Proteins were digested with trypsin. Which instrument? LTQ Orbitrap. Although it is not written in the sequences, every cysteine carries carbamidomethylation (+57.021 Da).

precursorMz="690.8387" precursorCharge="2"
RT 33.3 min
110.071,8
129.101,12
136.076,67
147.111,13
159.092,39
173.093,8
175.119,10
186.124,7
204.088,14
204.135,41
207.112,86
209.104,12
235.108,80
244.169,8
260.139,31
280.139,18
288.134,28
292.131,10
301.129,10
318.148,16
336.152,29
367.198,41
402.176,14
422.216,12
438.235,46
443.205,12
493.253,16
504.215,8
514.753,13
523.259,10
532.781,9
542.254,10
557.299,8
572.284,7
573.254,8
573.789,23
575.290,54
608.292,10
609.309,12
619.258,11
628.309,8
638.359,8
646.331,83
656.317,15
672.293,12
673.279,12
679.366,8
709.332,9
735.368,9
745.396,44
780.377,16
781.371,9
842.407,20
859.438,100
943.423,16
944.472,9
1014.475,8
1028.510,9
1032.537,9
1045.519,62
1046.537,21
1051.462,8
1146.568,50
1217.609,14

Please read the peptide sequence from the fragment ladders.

The neutral mass is 1379.663 Da for the 2+ precursor at m/z 690.8387.

From a start of water plus a proton (19.018), the y ions read from the C-terminal end:
y1 147.111: +128.093 = K
y2 204.135: +57.024 = G
y3 367.198: +163.063 = Y
y4 438.235: +71.037 = A
y5 575.290: +137.055 = H
y6 646.331: +71.041 = A
y7 745.396: +99.065 = V
y8 859.438: +114.042 = N
y9 1045.519: +186.081 = W
y10 1146.568: +101.049 = T
y11 1217.609: +71.041 = A
Remaining mass between the last y ion and MH+: 163.06 = Y

The b ions, taken from the N-terminus, build up from a proton (1.007):
b2 235.108: +234.101 = maybe A + Y, or F + S, or H + P; order not shown
b3 336.152: +101.044 = T
b? 943.423: +607.271 = an unread stretch
b? 1014.475: +71.052 = A
Subtract the last b ion from the whole peptide (MH+, less water): 348.18 = an unread stretch

Peptide match YATWNVAHAYGK; calc. mass 1379.662 Da.

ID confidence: confident
Fragment ions: imm H at 110.07, y1-H2O at 129.10, imm Y at 136.08, y1 at 147.11, imm W at 159.09, int AT at 173.09, y2-H2O at 186.12, y2 at 204.14, a2 at 207.11, int AH at 209.10, b2 at 235.11, int TW-CO at 260.14, int AHA at 280.14, int TW at 288.13, int AYG at 292.13, int WN at 301.13, b3-H2O at 318.15, b3 at 336.15, y3 at 367.20, int TWN at 402.18, int NVAH at 422.22, y4 at 438.24, int AHAY at 443.21, b4-H2O at 504.22, y9-NH3^2+ at 514.75, y9^2+ at 523.26, y10^2+ at 573.79, y5 at 575.29, y11^2+ at 609.31, b5-NH3 at 619.26, y6 at 646.33, y7 at 745.40, y8-NH3 at 842.41, y8 at 859.44, b8 at 943.42, b9 at 1014.48, y9-NH3 at 1028.51, y9 at 1045.52, y10 at 1146.57, y11 at 1217.61